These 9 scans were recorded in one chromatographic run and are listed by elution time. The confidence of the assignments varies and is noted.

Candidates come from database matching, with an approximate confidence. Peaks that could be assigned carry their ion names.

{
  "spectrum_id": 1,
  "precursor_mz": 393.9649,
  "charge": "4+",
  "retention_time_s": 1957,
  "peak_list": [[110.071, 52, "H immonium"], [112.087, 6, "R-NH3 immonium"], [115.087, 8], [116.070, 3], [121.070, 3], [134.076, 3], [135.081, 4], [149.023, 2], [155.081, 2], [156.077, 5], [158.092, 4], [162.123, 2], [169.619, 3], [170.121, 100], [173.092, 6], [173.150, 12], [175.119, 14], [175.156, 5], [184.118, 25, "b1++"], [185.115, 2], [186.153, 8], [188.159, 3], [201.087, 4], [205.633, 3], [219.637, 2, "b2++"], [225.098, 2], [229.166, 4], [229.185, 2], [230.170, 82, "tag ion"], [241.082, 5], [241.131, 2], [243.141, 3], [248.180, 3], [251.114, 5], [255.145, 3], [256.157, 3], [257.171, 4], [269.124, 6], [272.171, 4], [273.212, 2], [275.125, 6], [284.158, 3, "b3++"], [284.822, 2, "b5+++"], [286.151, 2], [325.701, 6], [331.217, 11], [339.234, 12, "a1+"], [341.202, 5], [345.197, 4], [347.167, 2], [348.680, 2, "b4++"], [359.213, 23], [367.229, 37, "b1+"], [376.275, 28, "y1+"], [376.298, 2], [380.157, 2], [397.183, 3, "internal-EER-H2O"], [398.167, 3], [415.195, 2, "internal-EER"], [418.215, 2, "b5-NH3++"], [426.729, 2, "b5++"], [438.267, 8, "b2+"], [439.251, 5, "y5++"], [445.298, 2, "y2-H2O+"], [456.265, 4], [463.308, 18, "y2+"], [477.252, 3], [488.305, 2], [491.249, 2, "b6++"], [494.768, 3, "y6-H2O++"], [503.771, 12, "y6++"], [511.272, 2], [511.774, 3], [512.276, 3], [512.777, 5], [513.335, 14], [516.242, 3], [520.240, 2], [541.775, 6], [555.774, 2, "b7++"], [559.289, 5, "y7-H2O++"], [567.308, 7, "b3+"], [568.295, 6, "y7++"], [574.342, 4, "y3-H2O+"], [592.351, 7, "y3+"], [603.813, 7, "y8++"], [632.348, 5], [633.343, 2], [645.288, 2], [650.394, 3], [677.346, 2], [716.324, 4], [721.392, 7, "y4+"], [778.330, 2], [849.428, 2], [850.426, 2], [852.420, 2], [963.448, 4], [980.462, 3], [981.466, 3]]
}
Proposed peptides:
1. (+229.16)-HAEEREESK(+229.16) [99%]
Calculated monoisotopic mass: 1571.8309 Da
Cleavages seen: 8 of 8
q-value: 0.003
Peptide ends: one end was not made by the enzyme

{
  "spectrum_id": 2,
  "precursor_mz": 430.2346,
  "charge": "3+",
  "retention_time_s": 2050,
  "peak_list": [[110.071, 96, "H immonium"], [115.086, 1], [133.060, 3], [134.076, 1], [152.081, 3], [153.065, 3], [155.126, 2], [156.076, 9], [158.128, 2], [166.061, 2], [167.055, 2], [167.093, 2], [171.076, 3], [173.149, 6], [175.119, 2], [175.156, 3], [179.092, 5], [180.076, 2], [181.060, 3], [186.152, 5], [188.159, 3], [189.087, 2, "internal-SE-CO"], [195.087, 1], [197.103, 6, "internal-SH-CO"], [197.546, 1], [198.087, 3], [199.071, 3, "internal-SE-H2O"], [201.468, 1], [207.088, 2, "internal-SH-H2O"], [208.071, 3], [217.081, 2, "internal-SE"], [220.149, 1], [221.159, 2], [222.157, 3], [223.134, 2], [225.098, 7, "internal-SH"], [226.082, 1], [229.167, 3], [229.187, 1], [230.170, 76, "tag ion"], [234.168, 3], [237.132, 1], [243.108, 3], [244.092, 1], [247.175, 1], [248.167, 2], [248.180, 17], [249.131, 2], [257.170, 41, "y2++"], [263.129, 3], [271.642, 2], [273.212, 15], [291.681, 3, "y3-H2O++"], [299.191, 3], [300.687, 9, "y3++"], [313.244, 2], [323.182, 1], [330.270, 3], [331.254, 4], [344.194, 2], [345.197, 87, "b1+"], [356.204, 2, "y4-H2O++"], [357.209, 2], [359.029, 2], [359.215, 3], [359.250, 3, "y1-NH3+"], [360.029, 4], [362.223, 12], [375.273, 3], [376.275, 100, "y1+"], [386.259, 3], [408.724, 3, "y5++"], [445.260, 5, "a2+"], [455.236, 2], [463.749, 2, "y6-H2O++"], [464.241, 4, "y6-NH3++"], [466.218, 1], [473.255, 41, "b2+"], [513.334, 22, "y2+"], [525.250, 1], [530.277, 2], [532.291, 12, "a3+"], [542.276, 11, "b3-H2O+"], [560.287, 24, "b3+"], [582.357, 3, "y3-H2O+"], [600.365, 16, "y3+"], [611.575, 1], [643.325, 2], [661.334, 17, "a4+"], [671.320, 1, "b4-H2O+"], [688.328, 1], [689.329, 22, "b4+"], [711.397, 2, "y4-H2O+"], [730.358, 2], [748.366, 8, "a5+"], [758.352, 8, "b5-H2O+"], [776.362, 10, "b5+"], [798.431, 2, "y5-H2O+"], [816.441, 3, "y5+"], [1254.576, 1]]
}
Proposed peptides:
1. (+229.16)-N(+0.98)QSESHK(+229.16) [99%]
Calculated monoisotopic mass: 1287.6825 Da
Cleavages seen: 6 of 6
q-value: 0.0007

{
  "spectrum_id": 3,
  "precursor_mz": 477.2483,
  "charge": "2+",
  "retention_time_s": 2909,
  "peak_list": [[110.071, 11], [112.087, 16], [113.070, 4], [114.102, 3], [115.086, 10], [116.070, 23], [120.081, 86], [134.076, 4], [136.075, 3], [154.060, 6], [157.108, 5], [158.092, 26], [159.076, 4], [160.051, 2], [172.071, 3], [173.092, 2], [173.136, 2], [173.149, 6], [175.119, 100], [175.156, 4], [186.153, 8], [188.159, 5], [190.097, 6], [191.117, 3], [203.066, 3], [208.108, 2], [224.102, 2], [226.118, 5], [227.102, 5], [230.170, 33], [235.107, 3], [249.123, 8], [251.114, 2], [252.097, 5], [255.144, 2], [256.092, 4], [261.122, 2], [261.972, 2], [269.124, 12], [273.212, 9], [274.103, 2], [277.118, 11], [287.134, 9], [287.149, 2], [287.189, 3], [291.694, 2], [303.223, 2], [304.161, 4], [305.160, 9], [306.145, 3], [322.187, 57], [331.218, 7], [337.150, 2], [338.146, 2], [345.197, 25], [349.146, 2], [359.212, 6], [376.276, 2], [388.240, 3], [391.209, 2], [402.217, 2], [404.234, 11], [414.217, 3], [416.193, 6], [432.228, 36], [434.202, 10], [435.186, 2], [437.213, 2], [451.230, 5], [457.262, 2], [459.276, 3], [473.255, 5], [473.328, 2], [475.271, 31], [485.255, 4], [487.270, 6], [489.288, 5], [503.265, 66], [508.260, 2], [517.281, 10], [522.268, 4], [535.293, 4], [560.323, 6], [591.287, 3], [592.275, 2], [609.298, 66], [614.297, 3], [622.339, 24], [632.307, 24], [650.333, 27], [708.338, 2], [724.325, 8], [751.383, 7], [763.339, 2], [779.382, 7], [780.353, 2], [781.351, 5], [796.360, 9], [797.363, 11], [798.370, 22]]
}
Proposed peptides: no peptide assigned

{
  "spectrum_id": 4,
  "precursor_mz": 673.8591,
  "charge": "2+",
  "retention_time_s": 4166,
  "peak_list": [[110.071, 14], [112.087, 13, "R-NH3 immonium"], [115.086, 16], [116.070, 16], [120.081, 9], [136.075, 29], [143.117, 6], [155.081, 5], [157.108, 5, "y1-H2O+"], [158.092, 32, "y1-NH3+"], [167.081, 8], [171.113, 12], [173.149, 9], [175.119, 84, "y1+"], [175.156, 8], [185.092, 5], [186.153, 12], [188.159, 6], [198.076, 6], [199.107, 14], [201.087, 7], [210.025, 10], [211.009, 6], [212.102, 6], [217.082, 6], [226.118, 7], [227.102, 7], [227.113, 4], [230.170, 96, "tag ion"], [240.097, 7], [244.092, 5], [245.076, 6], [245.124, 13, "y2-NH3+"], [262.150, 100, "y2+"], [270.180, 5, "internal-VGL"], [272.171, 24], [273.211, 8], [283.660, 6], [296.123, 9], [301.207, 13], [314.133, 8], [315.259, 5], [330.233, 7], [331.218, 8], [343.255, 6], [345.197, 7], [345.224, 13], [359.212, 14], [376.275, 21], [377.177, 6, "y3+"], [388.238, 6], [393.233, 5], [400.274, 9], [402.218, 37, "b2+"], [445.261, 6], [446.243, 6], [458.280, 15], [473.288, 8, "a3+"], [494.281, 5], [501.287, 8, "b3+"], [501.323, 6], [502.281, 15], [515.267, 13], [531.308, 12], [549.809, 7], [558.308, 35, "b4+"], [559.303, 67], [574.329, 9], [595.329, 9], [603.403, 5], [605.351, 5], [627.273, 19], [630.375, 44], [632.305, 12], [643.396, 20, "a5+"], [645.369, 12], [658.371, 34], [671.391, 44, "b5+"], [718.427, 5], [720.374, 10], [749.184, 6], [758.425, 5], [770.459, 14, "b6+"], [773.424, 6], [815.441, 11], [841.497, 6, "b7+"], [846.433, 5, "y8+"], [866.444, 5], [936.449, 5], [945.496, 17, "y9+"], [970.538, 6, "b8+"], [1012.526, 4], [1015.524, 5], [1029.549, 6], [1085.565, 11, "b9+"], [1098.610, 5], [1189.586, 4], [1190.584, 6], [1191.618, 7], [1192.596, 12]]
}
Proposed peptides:
1. (+229.16)-GDVGLVAEN(+0.98)SR [99%]
Calculated monoisotopic mass: 1345.7040 Da
Cleavages seen: 9 of 10
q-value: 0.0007

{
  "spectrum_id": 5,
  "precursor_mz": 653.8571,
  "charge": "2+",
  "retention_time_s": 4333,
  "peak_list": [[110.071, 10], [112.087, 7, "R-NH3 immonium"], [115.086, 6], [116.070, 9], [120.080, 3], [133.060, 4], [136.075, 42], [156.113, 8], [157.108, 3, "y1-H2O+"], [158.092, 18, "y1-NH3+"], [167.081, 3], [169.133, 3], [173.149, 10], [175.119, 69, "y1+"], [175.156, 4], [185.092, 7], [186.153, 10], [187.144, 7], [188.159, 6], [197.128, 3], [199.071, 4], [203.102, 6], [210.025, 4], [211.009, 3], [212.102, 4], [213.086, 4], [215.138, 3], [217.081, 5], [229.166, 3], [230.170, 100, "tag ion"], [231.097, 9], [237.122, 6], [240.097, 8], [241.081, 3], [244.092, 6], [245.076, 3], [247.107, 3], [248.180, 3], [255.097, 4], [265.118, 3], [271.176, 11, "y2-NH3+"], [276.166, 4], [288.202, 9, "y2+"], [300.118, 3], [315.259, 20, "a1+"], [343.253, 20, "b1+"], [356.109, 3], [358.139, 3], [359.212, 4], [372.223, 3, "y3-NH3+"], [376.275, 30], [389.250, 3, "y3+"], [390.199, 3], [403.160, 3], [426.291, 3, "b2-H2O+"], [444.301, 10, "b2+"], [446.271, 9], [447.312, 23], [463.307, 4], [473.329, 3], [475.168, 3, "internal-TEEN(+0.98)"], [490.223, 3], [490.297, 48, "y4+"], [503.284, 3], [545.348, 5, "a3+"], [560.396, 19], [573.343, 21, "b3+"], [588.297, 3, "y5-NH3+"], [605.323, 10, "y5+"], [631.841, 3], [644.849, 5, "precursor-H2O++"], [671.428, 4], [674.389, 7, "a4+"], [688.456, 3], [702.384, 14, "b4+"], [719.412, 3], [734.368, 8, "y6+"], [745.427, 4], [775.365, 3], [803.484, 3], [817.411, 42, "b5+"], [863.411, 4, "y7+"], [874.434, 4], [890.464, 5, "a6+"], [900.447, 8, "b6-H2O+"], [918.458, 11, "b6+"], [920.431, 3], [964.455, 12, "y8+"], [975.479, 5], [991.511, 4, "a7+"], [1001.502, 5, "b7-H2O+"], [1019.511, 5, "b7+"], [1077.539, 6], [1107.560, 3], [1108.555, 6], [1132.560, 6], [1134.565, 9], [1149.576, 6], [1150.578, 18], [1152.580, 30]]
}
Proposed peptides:
1. (+229.16)-LTEEN(+0.98)TTLR [99%]
Calculated monoisotopic mass: 1305.6979 Da
Cleavages seen: 8 of 8
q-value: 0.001

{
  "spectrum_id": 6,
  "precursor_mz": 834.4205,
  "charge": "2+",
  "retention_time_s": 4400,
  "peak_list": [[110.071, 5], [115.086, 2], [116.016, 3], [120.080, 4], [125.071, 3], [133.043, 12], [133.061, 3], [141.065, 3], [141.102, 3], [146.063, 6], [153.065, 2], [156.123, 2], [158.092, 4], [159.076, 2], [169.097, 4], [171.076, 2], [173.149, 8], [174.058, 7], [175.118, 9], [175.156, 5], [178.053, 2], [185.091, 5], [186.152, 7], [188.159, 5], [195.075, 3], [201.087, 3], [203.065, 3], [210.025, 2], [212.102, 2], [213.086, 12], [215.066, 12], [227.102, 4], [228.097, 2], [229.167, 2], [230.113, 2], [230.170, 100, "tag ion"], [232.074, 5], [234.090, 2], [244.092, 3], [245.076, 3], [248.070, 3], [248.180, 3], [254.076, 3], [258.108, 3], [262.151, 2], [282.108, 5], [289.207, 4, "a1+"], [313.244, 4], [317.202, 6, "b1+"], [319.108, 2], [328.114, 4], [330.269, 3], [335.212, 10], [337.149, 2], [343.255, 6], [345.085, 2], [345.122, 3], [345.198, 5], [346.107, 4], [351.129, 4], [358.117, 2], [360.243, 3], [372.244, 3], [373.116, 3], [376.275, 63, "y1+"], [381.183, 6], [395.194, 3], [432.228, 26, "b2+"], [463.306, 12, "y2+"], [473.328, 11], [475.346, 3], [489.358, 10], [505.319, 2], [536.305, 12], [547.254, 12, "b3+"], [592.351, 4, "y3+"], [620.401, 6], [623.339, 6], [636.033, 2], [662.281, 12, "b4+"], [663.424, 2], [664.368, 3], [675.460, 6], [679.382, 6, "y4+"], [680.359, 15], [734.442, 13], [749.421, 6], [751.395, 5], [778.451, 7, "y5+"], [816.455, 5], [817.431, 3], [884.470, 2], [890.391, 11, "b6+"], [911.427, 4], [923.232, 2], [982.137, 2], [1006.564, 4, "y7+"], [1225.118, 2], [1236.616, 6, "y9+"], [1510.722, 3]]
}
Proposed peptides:
1. (+229.16)-SN(+0.98)DDLDVSESK(+229.16) [99%]
Calculated monoisotopic mass: 1666.8303 Da
Cleavages seen: 9 of 10
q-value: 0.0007

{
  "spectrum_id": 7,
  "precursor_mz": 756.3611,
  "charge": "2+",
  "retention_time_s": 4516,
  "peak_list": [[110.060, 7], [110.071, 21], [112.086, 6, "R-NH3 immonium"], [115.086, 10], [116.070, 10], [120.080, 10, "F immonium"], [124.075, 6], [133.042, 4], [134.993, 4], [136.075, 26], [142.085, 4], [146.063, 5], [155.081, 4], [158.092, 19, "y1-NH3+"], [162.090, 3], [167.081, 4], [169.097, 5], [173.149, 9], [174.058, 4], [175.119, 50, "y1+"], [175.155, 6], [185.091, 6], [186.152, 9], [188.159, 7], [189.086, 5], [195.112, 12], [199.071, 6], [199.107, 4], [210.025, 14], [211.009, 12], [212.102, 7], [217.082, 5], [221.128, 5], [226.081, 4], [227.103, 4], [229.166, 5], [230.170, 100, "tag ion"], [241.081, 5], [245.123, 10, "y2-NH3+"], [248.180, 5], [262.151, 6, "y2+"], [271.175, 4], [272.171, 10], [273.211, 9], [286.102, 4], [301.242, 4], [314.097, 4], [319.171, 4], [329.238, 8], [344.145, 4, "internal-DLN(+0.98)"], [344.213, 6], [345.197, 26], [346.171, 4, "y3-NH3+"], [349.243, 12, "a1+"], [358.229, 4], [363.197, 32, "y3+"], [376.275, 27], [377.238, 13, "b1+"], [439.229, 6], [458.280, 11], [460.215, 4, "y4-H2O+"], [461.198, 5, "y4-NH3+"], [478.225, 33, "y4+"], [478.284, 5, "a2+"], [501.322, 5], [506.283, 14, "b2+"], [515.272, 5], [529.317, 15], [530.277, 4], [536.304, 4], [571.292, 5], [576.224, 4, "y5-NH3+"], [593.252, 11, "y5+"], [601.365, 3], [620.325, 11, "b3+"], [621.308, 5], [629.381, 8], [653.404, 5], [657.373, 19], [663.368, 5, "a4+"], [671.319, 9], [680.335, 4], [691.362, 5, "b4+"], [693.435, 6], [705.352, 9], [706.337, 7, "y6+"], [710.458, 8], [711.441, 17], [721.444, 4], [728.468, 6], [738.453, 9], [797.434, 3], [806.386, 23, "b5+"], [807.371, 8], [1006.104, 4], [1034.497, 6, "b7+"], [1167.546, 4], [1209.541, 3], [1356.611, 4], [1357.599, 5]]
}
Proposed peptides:
1. (+229.16)-FENADLN(+0.98)DTSR [99%]
Calculated monoisotopic mass: 1510.7103 Da
Cleavages seen: 10 of 10
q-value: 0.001

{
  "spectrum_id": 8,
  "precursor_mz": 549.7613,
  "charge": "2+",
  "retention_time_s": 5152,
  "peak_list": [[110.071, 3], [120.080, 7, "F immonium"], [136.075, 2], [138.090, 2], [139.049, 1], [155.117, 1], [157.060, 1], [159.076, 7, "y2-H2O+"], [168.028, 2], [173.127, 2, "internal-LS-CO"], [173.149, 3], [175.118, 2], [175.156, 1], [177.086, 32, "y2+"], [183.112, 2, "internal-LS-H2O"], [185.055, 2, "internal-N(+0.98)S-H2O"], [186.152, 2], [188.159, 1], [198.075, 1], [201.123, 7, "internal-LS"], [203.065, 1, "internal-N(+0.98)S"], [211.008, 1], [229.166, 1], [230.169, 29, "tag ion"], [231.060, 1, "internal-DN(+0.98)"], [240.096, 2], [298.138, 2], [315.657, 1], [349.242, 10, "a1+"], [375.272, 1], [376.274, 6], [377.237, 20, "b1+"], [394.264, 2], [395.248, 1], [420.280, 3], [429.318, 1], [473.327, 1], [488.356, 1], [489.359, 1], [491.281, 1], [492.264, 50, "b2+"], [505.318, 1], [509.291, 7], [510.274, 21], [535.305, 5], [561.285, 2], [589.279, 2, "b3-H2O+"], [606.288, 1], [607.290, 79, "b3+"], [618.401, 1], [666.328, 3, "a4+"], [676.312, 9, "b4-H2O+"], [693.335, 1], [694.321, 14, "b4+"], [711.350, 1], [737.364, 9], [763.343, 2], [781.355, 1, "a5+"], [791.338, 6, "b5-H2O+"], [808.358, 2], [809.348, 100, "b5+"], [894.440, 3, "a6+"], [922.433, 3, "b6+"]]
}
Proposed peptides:
1. (+229.16)-FDN(+0.98)SDLSA [99%]
Calculated monoisotopic mass: 1097.5080 Da
Cleavages seen: 6 of 7
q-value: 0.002

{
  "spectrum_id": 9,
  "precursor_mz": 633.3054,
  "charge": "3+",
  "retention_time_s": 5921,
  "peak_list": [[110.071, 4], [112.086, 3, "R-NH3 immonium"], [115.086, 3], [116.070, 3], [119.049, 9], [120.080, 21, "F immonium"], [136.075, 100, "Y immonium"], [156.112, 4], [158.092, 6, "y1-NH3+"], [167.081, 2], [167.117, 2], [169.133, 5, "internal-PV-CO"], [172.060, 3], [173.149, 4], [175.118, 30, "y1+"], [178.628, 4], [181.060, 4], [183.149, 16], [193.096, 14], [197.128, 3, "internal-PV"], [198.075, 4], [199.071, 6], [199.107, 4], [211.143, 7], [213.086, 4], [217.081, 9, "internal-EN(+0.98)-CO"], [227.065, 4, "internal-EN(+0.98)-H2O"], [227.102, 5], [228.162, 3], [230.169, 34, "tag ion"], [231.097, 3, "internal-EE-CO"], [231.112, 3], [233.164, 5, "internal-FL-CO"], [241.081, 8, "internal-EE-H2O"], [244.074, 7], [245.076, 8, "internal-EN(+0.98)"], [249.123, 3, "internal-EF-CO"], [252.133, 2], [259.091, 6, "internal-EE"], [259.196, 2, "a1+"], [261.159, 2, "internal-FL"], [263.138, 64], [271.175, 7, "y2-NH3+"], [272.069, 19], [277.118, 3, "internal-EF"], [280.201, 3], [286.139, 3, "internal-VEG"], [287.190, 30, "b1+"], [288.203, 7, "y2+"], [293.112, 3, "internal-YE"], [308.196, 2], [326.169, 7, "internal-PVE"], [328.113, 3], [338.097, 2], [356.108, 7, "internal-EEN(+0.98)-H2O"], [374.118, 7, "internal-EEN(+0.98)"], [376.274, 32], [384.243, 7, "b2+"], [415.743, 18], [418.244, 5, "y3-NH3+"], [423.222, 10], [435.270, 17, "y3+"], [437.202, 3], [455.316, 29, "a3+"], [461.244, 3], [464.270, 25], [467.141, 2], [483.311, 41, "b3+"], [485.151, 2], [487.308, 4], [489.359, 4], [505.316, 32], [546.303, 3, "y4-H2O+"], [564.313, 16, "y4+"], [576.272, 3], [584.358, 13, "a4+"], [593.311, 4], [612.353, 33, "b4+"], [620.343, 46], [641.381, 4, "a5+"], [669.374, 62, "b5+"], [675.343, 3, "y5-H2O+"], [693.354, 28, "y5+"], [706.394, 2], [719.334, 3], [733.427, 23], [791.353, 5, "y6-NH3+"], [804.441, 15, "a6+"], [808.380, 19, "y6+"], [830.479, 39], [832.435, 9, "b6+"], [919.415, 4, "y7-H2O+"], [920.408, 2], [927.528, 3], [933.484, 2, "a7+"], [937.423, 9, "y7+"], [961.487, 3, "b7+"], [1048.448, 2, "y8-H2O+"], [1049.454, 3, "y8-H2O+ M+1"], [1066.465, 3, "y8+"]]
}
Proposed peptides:
1. (+229.16)-GPVEGYEEN(+0.98)EEFLR [99%]
Calculated monoisotopic mass: 1896.8944 Da
Cleavages seen: 13 of 13
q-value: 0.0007

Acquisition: Sample: Homo sapiens. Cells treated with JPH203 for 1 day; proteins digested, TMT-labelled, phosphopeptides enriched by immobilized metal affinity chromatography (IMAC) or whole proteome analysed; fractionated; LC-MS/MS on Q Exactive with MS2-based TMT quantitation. Sample conditions: strain: KKU-055; material: biliary tract cancer cells; extract: whole proteome. The peptides result from digestion with trypsin. Data acquired on Q Exactive.